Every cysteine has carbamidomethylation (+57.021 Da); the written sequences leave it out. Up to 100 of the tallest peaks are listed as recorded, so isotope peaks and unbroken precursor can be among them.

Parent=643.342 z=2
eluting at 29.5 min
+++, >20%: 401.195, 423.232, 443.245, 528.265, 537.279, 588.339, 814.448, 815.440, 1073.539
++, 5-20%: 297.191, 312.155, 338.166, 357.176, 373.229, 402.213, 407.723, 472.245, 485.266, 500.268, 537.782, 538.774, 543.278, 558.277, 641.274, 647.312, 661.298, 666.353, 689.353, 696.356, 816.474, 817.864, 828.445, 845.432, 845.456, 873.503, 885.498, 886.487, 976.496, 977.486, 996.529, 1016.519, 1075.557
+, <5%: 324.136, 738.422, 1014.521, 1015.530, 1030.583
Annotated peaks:
588.339 → y5
814.448 → y7
407.723 → y7(2+)
443.245 → y8(2+)
1014.521 → y9
401.195 → b4
472.245 → b5
996.529 → y9-H2O
1015.530 → y9 M+1
Candidate: ASLEAPELVSNR
P(correct): 0.90
Next best: none
Elemental formula: C54H92N16O20; Theoretical neutral mass: 1284.6674 Da; Protein match: DgoK, 2-dehydro-3-deoxygalactonokinase (dgoK, Q579F6); Residues: 205-216; Protein's organism: Brucella abortus; Neutral mass: 1284.669 Da; Order not fixed by the main ion series: A1-L3, P6-E7, L8-R12

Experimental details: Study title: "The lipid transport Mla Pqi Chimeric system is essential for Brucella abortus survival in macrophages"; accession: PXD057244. The sample material stems from Brucella abortus. The study characterises Mpc, a lipid transport complex with homology to the Mla and Pqi systems, in Brucella abortus, looking at its roles in envelope stress tolerance, macrophage survival and outer membrane vesicle lipid composition. This proteomics dataset is a Strep-tag pull-down of MpcA from a strain carrying chromosomal MpcA-StrepTag, used to identify its interaction partners. Proteins were digested with trypsin. MS/MS acquired on timsTOF Pro.